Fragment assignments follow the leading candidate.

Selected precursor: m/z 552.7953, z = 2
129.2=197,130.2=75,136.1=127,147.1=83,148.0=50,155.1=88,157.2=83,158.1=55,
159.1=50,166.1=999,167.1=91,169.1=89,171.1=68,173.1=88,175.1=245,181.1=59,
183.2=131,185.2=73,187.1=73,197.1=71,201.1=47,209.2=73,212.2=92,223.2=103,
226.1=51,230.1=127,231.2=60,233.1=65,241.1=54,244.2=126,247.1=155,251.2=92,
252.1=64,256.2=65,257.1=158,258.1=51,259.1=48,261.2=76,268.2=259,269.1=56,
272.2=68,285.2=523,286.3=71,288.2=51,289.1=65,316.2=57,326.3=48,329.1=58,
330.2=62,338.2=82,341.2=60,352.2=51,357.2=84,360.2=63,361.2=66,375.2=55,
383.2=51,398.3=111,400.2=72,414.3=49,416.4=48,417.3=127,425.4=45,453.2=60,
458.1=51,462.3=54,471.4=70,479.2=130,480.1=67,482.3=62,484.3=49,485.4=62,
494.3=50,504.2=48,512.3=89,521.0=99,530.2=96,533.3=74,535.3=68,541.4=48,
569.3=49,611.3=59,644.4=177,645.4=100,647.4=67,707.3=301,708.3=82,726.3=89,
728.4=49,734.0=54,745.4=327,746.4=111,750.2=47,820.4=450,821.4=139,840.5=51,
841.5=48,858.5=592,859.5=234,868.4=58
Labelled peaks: 175.1 y1+ +R; 289.1 y2+ +N; 417.3 y3+ +Q; 644.4 y5+ +NI; 745.4 y6+ +T; 858.5 y7+ +L; 247.1 b2+ +VM(ox); 360.2 b3+ +L; 157.2 y1-H2O+; 400.2 y3-NH3+; 840.5 y7-H2O+; 746.4 y6+ isotope; 859.5 y7+ isotope
Top candidate: VM(ox)LTNIQNR
Probability: 99%
Mods: oxidation on M2; Formula: C45H81N15O15S; Calculated monoisotopic mass: 1103.5757 Da; Precursor error: +0.3 ppm; Explained intensity: 21%; Bond coverage: 6 of 8; Protein: Tetratricopeptide repeat protein 7B (Ttc7b, E9Q6P5); Location: 193-201; Neutral mass: 1103.576 Da; Stretches of unproven order: V1-M2, N5-I6

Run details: Species: Mus musculus. Experimental condition: material: spinal cord lysate; extract: SDS-PAGE gel slice, in-gel trypsin digest. Instrument = Orbitrap Fusion Lumos. Low-resolution MS/MS; allow 0.5 m/z on fragment masses.